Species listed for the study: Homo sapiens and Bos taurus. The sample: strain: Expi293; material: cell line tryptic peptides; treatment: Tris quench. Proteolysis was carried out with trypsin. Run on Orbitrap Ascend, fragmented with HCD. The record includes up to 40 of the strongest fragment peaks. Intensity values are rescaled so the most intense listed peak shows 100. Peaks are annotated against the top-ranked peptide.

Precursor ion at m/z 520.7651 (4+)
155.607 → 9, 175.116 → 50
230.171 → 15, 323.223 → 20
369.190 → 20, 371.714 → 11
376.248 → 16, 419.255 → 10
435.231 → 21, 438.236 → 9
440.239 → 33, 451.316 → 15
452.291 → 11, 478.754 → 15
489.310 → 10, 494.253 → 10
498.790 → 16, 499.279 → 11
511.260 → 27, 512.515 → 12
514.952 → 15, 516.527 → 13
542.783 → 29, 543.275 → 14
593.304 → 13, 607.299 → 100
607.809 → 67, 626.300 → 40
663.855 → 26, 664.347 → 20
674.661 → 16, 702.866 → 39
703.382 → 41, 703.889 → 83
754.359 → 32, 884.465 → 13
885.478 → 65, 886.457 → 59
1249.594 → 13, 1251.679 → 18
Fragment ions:
175.116	y1
369.190	y3
440.239	y4
511.260	y5
626.300	y6
754.359	y7
376.248	b1
435.231	b5(2+)
478.754	b6(2+)
542.783	b7(2+)
607.299	b8(2+)
663.855	b9(2+)
494.253	y5-NH3
Proposed peptides:
- (+304.21)-ALHDQSQELQDAAGHR	0.99
Modifications: a TMTpro tag on the N-terminus
Precursor error: -5.1 ppm
Bonds covered: 11 of 15
Organism: Homo sapiens
Neutral mass: 2079.031 Da
Order not shown by the fragments: L2-Q5, G14-H15